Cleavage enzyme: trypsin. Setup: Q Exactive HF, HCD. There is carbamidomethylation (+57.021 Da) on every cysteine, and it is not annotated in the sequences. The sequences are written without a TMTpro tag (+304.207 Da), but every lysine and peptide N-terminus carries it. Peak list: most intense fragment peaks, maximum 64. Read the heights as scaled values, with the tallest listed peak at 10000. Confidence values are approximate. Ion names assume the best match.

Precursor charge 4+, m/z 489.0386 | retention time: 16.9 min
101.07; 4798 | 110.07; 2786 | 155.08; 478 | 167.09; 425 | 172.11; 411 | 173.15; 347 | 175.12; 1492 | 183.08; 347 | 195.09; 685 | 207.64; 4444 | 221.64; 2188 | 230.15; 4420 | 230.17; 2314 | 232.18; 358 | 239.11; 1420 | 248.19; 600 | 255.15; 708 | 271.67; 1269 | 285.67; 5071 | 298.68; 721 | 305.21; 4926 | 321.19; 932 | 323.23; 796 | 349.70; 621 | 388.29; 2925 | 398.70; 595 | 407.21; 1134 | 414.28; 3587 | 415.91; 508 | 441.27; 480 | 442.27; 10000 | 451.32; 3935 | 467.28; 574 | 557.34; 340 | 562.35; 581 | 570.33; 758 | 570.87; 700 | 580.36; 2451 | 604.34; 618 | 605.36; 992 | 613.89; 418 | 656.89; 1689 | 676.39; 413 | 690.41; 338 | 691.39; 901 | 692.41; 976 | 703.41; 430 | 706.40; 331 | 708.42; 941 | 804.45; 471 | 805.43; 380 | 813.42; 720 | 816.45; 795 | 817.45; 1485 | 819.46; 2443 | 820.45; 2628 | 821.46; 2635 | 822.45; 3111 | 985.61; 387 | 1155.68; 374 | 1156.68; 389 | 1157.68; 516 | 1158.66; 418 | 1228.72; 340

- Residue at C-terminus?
  Lysine, K.

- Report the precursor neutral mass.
  The expression (m/z − 1.00728) × 4 evaluates to 1952.125 Da.

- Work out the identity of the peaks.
    451.32 y1+
  580.36 y2+
  708.42 y3+
  570.87 y4++
  656.89 y6++
  692.41 y7++
  442.27 b1+
  221.64 b1++
  570.33 b2+
  285.67 b2++
  321.19 b3++
  349.70 b4++
  813.42 b5+
  407.21 b5++
  415.91 b6+++
  562.35 y2-H2O+
  690.41 y3-H2O+
  691.39 y3-NH3+
  398.70 b5-NH3++
  414.28 a1+
  605.36 int GDK
  676.39 int DKQ
  805.43 int DKQE
  101.07 imm Q
  110.07 imm H
  305.21 tag ion

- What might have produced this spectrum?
  HQAGDKQEK (secure, 99%)